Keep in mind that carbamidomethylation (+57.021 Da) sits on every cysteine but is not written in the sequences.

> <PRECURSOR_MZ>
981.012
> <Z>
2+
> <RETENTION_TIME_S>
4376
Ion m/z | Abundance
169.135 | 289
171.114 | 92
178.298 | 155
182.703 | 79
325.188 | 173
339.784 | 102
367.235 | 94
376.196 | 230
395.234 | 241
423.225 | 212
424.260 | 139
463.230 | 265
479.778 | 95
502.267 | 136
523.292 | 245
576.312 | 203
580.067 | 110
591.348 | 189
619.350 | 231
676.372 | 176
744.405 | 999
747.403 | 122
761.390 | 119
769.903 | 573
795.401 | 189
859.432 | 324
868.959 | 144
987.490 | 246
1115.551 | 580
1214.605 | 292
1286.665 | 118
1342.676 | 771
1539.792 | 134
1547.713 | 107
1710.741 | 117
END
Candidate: [-17.0265]-QLPTPVGAVQQDPALSSNR, 0.99
Modified residues: cyclisation to pyroglutamate on the N-terminus
Chemical formula: C84H137N25O29
Bond coverage: 12 of 18
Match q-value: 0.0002
Protein's organism: Homo sapiens
Ion assignments:
171.11: AV internal
325.19: PVGA internal
376.20: y3
395.23: a4
423.23: b4
424.26: PVGAV internal
463.23: y4
502.27: b5-H2O
523.29: PTPVGA internal
576.31: y5
619.35: b6
676.37: b7
744.41: y7
747.40: b8
761.39: y15-NH3++
769.90: y15++
859.43: y8
868.96: y17++
987.49: y9
1115.55: y10
1214.61: y11
1342.68: y13

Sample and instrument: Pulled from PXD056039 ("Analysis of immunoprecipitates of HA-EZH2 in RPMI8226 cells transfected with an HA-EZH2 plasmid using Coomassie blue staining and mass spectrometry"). Sample from Homo sapiens. Conditions of this sample: strain: RPMI8226; material: myeloma cell line immunoprecipitate; genotype: transfected with HA-EZH2 plasmid; treatment: anti-HA immunoprecipitation (bait HA-EZH2); extract: anti-HA immunoprecipitate, SDS-PAGE gel band, trypsin digest. Proteins were proteolysed with trypsin. MS instrument: LTQ Orbitrap | fragmentation: HCD.